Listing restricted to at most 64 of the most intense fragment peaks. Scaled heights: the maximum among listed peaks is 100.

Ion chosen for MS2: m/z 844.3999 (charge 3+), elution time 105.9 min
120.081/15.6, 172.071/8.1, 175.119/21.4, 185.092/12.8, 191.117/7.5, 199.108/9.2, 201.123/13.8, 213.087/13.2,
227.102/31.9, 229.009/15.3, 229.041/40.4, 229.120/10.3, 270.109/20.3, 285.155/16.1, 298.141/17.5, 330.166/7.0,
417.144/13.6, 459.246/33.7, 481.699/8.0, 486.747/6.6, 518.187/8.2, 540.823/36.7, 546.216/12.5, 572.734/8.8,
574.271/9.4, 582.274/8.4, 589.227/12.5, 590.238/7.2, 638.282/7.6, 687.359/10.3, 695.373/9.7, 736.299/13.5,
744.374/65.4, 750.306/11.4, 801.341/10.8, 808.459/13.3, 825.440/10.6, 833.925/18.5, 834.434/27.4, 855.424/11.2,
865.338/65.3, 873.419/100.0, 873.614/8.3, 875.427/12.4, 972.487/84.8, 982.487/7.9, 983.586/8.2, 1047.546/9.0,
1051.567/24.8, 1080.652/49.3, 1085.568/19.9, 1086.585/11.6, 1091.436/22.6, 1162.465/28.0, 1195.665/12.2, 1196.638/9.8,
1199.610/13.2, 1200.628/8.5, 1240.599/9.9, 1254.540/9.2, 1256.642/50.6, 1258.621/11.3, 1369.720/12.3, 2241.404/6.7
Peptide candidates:
  DPGM[Oxidation]TAFEPEALGNLVEGLDFHR | leaning
  PDGM[Oxidation]TAFEPEALGNLVEGLDFHR | doubtful
The peaks leave doubt about the order of one residue pair.
Fragment annotation (first sequence): {"120.081": "Imm-F", "172.071": "internal GN", "175.119": "y1", "185.092": "a2", "199.108": "internal EP-CO", "213.087": "b2", "227.102": "internal EP", "270.109": "b3", "285.155": "internal LGN", "298.141": "internal PEA", "417.144": "b4", "459.246": "y3", "486.747": "y8(2+)", "518.187": "b5", "574.271": "y4", "589.227": "b6", "687.359": "y5", "736.299": "b7", "744.374": "y6", "801.341": "b8-CH4SO", "833.925": "y15(2+)", "834.434": "y15(2+) 13C", "855.424": "y7-H2O", "865.338": "b8", "873.419": "y7", "972.487": "y8", "1085.568": "y9", "1091.436": "b10", "1162.465": "b11", "1199.610": "y10", "1256.642": "y11", "1369.720": "y12"}

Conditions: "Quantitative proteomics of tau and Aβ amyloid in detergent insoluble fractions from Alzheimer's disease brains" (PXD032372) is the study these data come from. This sample is of Homo sapiens origin. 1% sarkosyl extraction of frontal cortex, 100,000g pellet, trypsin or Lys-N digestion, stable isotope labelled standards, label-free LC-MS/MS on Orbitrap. The protease here was trypsin. Run on Orbitrap Eclipse, fragmented with HCD.